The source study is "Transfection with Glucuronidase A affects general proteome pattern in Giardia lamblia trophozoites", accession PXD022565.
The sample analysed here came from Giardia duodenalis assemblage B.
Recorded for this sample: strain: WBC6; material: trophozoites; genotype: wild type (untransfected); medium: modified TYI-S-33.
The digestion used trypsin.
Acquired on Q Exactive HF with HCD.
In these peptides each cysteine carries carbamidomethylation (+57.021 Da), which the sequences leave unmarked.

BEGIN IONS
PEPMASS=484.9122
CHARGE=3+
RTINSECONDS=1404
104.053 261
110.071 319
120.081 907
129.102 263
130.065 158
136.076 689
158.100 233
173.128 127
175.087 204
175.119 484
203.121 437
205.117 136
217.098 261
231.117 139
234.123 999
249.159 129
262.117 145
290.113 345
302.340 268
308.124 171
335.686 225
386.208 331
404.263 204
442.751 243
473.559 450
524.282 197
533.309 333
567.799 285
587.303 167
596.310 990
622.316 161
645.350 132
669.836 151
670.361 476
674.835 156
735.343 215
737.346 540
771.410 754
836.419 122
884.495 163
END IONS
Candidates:
1) NFGSYITHETKR	near certain, 99%
Calculated monoisotopic mass: 1451.7157 Da | Precursor mass error: -0.7 ppm | Cleavages seen: 9 of 11 | From protein: Dynein light chain (QR46_1238, A0A132NXD3) | Residues: 61-72 | Organism: Giardia duodenalis | Measured neutral mass: 1451.715 Da
What each peak is: 110.071 imm. H, 120.081 imm. F, 136.076 imm. Y, 175.119 y1, 234.123 a2, 262.117 b2, 290.113 GSY-H2O internal, 308.124 GSY internal, 335.686 y5++, 386.208 y6++, 404.263 y3, 442.751 y7++, 524.282 y8++, 533.309 y4, 567.799 y9++, 587.303 y10-H2O++, 596.310 y10++, 670.361 y5, 771.410 y6, 884.495 y7